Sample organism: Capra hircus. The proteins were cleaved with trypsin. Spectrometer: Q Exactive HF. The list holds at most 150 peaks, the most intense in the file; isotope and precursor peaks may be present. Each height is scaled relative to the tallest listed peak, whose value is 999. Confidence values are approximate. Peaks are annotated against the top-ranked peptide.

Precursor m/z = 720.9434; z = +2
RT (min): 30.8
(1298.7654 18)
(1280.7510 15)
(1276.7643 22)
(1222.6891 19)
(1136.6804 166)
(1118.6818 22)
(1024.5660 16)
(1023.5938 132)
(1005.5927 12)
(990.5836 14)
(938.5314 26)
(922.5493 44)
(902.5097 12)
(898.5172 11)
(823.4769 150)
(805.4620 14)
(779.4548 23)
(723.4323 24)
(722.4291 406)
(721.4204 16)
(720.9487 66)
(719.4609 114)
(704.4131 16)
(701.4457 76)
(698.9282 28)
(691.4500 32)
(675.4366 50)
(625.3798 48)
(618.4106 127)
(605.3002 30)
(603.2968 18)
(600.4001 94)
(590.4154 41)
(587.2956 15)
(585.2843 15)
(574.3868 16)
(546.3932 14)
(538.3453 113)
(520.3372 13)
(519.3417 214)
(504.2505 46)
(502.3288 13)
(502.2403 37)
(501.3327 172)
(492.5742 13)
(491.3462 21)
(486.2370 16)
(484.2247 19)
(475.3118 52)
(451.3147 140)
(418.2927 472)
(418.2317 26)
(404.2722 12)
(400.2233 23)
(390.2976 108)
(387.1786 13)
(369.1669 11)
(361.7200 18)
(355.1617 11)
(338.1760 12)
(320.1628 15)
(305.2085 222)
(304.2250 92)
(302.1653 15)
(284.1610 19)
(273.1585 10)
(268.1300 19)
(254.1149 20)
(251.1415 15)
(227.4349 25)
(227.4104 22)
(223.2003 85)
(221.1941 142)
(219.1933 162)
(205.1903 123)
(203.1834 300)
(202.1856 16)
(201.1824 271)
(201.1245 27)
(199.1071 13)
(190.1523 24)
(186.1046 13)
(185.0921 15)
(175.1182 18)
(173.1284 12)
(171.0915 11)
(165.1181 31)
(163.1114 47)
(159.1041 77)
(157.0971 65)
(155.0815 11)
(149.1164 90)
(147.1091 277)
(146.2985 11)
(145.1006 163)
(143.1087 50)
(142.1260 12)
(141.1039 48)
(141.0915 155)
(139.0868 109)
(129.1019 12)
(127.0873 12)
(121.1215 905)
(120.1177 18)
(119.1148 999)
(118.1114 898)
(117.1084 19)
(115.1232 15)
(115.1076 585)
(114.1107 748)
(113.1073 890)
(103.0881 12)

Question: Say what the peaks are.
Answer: y1 +K(+304.21) = 451.3147, y2 +S = 538.3453, y3 +S = 625.3798, y4++ +P = 361.7200, y5 +T = 823.4769, y6 +V = 922.5493, y7 +T = 1023.5938, b1 +(+304.21)-I = 418.2927, b2 +T = 519.3417, b3 +V = 618.4106, b7 = 990.5836, y2-H2O = 520.3372, y4-H2O = 704.4131, y5-H2O = 805.4620, y7-H2O = 1005.5927, b2-H2O = 501.3327, b3-H2O = 600.4001, b4-H2O = 701.4457, a1 = 390.2976, a2 = 491.3462, a3 = 590.4154, p++ = 720.9487, tag ion = 305.2085, reporter ion = 113.1073, reporter ion = 114.1107, reporter ion = 115.1076, reporter ion = 117.1084, reporter ion = 118.1114, reporter ion = 119.1148, reporter ion = 120.1177, reporter ion = 121.1215

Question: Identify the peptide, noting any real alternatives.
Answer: (+304.21)-ITVTPSSK(+304.21)
Confidence: 0.99

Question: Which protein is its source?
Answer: Uncharacterized protein (LOC102178324, A0A452F2L3), residues 763 to 770 (shared; other genes: 10).

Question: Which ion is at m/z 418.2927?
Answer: The annotation at m/z 418.2927 is b1, which stands for the first residue (I), charge 1+.

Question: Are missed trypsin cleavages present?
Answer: None present.

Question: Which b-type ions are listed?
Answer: b1, b2, b3 and b7.